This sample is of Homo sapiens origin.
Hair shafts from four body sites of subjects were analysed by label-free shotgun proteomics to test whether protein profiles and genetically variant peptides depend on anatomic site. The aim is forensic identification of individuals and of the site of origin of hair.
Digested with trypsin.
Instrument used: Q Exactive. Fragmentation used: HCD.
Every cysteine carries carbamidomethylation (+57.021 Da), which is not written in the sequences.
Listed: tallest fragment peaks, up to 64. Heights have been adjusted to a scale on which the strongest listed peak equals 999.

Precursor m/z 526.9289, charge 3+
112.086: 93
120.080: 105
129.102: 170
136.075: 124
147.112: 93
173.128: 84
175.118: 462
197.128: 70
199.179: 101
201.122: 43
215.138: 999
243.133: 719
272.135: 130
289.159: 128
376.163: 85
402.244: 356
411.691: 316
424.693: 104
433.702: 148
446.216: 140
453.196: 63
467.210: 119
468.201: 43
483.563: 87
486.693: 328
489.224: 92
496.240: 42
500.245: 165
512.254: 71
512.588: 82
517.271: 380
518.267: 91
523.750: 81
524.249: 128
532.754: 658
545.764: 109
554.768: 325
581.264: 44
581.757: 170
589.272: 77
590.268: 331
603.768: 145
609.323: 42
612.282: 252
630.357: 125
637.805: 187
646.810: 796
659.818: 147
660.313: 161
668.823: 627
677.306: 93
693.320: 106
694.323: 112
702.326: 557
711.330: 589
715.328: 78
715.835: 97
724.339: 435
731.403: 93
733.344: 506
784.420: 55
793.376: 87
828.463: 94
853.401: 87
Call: IELDIEPTIDLNR plus a potassium ion in place of a proton (+37.956 Da), site not determined [probable]
Measured neutral mass: 1577.765 Da
Matched peaks:
112.086: 93 (Imm-R-NH3)
120.080: 105 (?)
129.102: 170 (?)
136.075: 124 (?)
147.112: 93 (?)
173.128: 84 (?)
175.118: 462 (y1+)
197.128: 70 (?)
199.179: 101 (?)
201.122: 43 (?)
215.138: 999 (a2+)
243.133: 719 (b2+)
272.135: 130 (y2-NH3+)
289.159: 128 (y2+)
376.163: 85 (?)
402.244: 356 (y3+)
411.691: 316 (?)
424.693: 104 (?)
433.702: 148 (?)
446.216: 140 (y11+++)
453.196: 63 (?)
467.210: 119 (?)
468.201: 43 (?)
483.563: 87 (?)
486.693: 328 (?)
489.224: 92 (y8-H2O++)
496.240: 42 (?)
500.245: 165 (y4-NH3+)
512.254: 71 (?)
512.588: 82 (?)
517.271: 380 (y4+)
518.267: 91 (?)
523.750: 81 (?)
524.249: 128 (?)
532.754: 658 (?)
545.764: 109 (y9-H2O++)
554.768: 325 (y9++)
581.264: 44 (?)
581.757: 170 (?)
589.272: 77 (?)
590.268: 331 (?)
603.768: 145 (y10-NH3++)
609.323: 42 (?)
612.282: 252 (y10++)
630.357: 125 (y5+)
637.805: 187 (?)
646.810: 796 (?)
659.818: 147 (y11-H2O++)
660.313: 161 (y11-NH3++)
668.823: 627 (y11++)
677.306: 93 (?)
693.320: 106 (?)
694.323: 112 (?)
702.326: 557 (?)
711.330: 589 (?)
715.328: 78 (?)
715.835: 97 (?)
724.339: 435 (y12-H2O++)
731.403: 93 (y6+)
733.344: 506 (y12++)
784.420: 55 (?)
793.376: 87 (?)
828.463: 94 (y7+)
853.401: 87 (?)